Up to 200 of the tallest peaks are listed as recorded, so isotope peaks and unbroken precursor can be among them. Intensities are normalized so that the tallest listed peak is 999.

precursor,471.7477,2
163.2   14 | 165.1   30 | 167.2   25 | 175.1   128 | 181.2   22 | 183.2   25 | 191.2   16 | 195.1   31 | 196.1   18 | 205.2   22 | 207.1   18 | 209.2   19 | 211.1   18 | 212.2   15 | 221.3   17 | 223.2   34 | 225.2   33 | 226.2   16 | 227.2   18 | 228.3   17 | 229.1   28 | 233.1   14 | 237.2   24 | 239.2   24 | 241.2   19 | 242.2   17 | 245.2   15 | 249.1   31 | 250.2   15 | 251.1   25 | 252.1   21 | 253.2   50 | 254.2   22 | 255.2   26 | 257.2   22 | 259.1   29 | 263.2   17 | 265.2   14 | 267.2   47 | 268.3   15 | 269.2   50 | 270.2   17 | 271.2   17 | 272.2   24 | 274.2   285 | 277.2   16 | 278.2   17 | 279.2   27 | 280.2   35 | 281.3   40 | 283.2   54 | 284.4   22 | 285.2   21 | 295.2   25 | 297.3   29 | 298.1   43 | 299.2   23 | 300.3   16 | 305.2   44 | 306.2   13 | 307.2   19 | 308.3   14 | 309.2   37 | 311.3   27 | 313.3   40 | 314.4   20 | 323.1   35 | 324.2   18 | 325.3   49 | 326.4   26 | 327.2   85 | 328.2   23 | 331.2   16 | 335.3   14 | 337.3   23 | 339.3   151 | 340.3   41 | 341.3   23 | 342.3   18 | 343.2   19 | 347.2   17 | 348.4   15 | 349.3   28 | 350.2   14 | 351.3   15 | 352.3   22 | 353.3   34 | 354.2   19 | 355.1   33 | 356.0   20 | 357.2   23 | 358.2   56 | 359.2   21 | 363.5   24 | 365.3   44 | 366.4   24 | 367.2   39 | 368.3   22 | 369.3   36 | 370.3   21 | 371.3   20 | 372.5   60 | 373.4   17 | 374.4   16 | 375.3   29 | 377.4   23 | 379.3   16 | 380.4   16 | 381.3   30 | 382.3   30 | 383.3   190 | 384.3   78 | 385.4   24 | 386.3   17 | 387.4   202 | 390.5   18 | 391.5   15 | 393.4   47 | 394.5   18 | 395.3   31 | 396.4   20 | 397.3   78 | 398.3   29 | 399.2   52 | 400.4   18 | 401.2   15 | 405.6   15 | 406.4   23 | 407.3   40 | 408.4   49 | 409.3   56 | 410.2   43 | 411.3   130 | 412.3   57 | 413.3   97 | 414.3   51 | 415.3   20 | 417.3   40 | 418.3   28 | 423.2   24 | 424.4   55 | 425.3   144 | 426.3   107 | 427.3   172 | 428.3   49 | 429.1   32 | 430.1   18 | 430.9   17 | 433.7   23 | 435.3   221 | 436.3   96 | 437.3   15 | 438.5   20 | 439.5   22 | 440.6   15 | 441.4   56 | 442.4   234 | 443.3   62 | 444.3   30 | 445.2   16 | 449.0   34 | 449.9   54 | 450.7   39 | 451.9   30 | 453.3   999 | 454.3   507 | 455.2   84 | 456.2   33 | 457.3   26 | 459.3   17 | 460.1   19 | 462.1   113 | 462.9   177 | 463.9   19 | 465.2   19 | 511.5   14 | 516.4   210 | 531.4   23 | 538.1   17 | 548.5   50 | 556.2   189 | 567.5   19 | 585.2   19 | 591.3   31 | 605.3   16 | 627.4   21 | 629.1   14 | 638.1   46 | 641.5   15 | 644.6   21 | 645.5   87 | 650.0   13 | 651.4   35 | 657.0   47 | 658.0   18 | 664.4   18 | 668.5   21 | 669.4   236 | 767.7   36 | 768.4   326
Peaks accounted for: 175.1 -> y1 +R, 274.2 -> y2 +V, 387.4 -> y3 +I, 516.4 -> y4 +E, 645.5 -> y5 +E, 427.3 -> b4, 556.2 -> b5 +E, 669.4 -> b6 +I, 768.4 -> b7 +V, 627.4 -> y5-H2O, 280.2 -> b3-H2O, 651.4 -> b6-H2O, 462.9 -> prec-H2O 2+, 428.3 -> b4 M+1
Possible sequences:
#1 (-17.03)-QSVEEIVR (99%)
Modifications: cyclisation to pyroglutamate on the N-terminus
Error: -1.0 ppm
Taxon: Homo sapiens
Order taken from the database: Q1-V3

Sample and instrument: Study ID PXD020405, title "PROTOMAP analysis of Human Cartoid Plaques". Sample organism: Homo sapiens. Conditions of this sample: material: carotid atherosclerotic plaque tissue; clinical group: carotid atherosclerosis; method: SDS-PAGE in-gel tryptic digest, label-free LC-MS/MS; fraction: gel band 9. Peptides were produced with trypsin as the protease. Fragmentation was done with CID. Expect fragment mass errors of up to 0.5 m/z.